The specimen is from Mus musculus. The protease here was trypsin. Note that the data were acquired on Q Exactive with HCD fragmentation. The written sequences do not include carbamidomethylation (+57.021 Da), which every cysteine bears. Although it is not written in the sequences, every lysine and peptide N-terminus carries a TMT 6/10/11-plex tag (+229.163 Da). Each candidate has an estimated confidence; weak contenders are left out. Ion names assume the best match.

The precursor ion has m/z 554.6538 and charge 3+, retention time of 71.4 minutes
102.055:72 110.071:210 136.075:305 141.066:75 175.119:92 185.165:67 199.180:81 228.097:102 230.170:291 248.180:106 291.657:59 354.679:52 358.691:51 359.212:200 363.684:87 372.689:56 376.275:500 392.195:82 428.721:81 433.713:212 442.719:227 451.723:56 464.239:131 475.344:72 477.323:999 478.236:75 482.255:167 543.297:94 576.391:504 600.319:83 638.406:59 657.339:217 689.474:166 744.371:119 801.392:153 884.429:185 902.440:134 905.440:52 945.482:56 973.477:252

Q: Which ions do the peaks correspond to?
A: y1 +K at 376.275; y2 +T at 477.323; y3 +V at 576.391; y4 +L at 689.474; b1 +E at 359.212; b3 +PS at 543.297; b4 +G at 600.319; b5 +G at 657.339; b6 +S at 744.371; b7 +G at 801.392; b8 +T at 902.440; b9 +A at 973.477; b8-H2O at 884.429; a9 at 945.482; imm. E at 102.055; intact tag at 230.170

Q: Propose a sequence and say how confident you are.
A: EPSGGSGTALVTK - 0.99

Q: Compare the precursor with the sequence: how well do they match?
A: Taking 554.6540 as the calculated m/z, the error equals -0.3 ppm.